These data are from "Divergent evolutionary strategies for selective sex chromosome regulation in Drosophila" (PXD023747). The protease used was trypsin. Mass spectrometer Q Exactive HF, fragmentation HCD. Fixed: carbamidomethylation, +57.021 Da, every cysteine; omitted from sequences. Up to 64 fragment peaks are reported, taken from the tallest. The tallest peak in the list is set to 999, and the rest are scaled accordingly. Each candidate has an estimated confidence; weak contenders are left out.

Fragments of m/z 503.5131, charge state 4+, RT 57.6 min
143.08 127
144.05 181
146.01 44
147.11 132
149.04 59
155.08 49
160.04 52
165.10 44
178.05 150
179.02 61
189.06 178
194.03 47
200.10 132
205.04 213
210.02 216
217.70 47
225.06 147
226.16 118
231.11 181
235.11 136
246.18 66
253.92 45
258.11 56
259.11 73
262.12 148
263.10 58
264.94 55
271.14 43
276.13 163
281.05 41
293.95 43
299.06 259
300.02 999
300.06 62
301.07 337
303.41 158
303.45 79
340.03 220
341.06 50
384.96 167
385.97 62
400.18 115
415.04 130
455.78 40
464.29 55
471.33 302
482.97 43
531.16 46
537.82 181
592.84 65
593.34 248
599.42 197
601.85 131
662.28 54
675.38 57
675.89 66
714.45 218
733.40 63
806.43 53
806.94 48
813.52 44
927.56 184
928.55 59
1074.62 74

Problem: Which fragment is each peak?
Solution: b2 143.08 | y1 147.11 | b3 200.10 | y2 246.18 | internal-GAE 258.11 | b4 271.14 | b5 400.18 | y8-NH3++ 455.78 | y8++ 464.29 | y4 471.33 | y9++ 537.82 | y10-H2O++ 592.84 | y10-NH3++ 593.34 | y5 599.42 | y10++ 601.85 | b7 662.28 | y11++ 675.38 | y11++ isotope 675.89 | y6 714.45 | y13++ 806.43 | y7 813.52 | y8 927.56 | y9 1074.62

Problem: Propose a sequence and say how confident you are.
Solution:
#1 AAGAEFDFQFNVDKPKVK (confident, 99%)